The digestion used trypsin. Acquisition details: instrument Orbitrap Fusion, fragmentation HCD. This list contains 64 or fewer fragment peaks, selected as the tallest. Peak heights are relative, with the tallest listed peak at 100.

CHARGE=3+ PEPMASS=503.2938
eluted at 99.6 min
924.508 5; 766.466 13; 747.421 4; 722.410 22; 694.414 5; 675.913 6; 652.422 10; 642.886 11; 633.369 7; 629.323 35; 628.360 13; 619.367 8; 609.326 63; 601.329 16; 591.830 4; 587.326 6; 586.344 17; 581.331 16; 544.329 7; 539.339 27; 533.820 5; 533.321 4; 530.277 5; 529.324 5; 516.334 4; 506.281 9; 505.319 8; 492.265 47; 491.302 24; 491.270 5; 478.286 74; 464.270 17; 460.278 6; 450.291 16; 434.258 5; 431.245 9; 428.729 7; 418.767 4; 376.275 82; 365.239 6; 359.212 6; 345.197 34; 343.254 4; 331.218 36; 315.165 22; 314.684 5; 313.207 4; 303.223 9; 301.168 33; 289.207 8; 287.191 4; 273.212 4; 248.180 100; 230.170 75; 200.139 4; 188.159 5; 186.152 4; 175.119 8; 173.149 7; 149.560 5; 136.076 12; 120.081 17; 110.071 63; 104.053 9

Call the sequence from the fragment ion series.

From precursor m/z 503.2938 and charge 3+, the neutral mass comes to 1506.860 Da.

The y ladder begins at 19.018 (water plus a proton) and is read from the C-terminus:
y1 376.275: +357.257 = K(+229.16)
y2 539.339: +163.064 = Y
y3 652.422: +113.083 = L/I
y4 766.466: +114.044 = N
Delta (MH+ - last y): 741.40 = residues left unassigned

b series, N-terminal end first, starting from the mass of a proton (1.007):
b1 345.197: +344.190 = D with the terminal +229.16
b2 492.265: +147.068 = F
b3 629.323: +137.058 = H

b 629.323 plus y 766.466 differs from the neutral mass plus two protons by 113.09 = L/I

With a calculated mass of 1506.860 Da, [+229.1629]-DFHINLYK[+229.1629] is the matched peptide. Note that the steps do not separate L from I.

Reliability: very high
Matched peaks: 110.071 (immonium H) | 120.081 (immonium F) | 136.076 (immonium Y) | 230.170 (tag ion) | 315.165 (b3++) | 345.197 (b1) | 376.275 (y1) | 428.729 (b5++) | 464.270 (a2) | 492.265 (b2) | 539.339 (y2) | 601.329 (a3) | 629.323 (b3) | 652.422 (y3) | 766.466 (y4)